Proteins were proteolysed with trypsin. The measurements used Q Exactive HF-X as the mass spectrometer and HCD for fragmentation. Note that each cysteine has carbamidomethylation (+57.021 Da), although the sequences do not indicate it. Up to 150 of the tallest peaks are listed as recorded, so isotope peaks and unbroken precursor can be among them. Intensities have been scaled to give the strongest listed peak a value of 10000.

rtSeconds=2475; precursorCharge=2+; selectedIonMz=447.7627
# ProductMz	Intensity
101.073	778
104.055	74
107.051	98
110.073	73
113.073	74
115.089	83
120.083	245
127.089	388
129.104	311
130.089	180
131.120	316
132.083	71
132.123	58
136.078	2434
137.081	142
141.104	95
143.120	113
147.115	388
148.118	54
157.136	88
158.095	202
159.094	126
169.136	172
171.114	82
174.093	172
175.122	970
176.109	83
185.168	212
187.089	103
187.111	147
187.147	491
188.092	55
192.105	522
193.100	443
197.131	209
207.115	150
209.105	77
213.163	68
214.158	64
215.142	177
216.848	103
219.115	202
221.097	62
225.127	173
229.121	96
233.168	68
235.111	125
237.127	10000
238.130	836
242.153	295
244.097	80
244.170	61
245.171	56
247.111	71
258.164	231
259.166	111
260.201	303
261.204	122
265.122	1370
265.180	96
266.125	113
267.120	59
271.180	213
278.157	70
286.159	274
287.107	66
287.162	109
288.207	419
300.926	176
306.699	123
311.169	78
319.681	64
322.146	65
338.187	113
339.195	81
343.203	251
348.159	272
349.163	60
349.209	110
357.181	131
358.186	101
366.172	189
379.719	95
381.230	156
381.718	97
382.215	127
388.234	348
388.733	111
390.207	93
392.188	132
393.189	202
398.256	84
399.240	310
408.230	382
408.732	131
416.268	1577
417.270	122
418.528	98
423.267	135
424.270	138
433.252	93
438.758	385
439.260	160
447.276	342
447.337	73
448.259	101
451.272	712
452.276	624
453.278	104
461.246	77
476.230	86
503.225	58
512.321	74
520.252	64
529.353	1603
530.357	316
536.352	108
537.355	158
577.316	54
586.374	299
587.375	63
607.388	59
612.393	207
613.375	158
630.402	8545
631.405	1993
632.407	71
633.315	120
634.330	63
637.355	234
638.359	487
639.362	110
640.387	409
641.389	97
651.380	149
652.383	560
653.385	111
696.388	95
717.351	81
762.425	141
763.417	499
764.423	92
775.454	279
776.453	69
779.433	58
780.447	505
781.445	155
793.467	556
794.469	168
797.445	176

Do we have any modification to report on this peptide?
No, nothing to report.

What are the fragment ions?
175.122 -> y1 | 288.207 -> y2 | 416.268 -> y3 | 529.353 -> y4 | 265.180 -> y4^2 | 630.402 -> y5 | 793.467 -> y6 | 265.122 -> b2 | 366.172 -> b3 | 158.095 -> y1-NH3 | 271.180 -> y2-NH3 | 398.256 -> y3-H2O | 399.240 -> y3-NH3 | 512.321 -> y4-NH3 | 612.393 -> y5-H2O | 613.375 -> y5-NH3 | 306.699 -> y5-H2O^2 | 775.454 -> y6-H2O | 388.234 -> y6-H2O^2 | 247.111 -> b2-H2O | 348.159 -> b3-H2O | 461.246 -> b4-H2O | 237.127 -> a2 | 438.758 -> precursor-H2O^2 | 187.147 -> int(TI-CO) | 197.131 -> int(TI-H2O) | 215.142 -> int(TI) | 343.203 -> int(TIQ) | 101.073 -> imm(Q) | 136.078 -> imm(Y) | 137.081 -> imm(Y) iso1 | 238.130 -> a2 iso1 | 266.125 -> b2 iso1 | 349.163 -> b3-H2O iso1 | 388.733 -> y6-H2O^2 iso1 | 417.270 -> y3 iso1 | 439.260 -> precursor-H2O^2 iso1 | 530.357 -> y4 iso1 | 631.405 -> y5 iso1 | 632.407 -> y5 iso2 | 776.453 -> y6-H2O iso1 | 794.469 -> y6 iso1

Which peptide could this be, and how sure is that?
TYTIQLR (99%)
Probably mixed in: IQDLYLK (2+, m/z 446.77): 147.115 -> y1 | 242.153 -> b2 | 260.201 -> y2 | 357.181 -> b3 | 423.267 -> y3 | 536.352 -> y4 | 651.380 -> y5